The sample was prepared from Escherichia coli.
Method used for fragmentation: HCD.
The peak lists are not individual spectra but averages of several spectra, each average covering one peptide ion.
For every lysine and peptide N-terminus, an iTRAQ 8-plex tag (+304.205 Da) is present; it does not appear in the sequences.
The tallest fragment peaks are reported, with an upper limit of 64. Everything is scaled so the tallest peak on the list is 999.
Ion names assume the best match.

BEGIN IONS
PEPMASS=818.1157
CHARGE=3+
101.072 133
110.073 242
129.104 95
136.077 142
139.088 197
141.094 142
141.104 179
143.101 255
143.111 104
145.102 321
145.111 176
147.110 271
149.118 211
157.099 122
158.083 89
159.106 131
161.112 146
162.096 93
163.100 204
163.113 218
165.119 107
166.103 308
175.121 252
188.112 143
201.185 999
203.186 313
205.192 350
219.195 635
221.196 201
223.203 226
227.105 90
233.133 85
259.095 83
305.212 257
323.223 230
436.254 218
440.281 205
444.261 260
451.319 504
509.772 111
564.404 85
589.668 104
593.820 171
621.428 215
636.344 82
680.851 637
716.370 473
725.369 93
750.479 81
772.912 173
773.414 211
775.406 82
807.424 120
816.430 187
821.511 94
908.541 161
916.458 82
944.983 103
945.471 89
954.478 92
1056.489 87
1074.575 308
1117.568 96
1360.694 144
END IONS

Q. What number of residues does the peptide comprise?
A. 17 amino acid residues.

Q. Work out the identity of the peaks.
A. y1 = 451.319, y2 = 564.404, y3 = 621.428, y4 = 750.479, y5 = 821.511, y6 = 908.541, b1 = 436.254, b3 = 636.344, b6(2+) = 509.772, b9 = 1360.694, b9(2+) = 680.851, b10(2+) = 716.370, b11(2+) = 772.912, b12(2+) = 816.430, b14(2+) = 916.458, b15(2+) = 944.983, b4-NH3 = 775.406, b12-H2O(2+) = 807.424, immonium Q = 101.072, intact tag = 305.212, b11(2+)+i = 773.414, b15(2+)+i = 945.471

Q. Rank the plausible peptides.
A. MAERPEVQDALSAEGLK [99%]

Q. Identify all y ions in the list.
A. y1, y2, y3, y4, y5 and y6.

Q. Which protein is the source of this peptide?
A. Glutathione S-transferase GstA (gstA, P0A9D2), residues 185 to 201.

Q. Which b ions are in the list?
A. b1, b3, b6, b9, b10, b11, b12, b14 and b15.